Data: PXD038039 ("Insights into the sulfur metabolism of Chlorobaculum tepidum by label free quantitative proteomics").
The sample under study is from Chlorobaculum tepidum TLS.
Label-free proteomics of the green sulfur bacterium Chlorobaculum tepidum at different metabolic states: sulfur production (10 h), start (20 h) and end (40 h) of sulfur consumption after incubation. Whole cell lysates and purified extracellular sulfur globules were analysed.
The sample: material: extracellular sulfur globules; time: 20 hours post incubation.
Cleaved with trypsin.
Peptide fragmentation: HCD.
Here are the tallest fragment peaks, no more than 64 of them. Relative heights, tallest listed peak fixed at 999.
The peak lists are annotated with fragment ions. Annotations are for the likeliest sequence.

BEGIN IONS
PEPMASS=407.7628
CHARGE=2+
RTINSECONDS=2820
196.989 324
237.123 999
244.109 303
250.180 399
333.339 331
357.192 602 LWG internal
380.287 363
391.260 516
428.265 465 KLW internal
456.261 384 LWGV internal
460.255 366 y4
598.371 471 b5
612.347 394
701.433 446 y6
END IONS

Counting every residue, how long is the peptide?
7 amino acid residues.

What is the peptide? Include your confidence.
IKLWGVV (95%)

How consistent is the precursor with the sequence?
The error is -0.3 ppm relative to the theoretical m/z of 407.7629.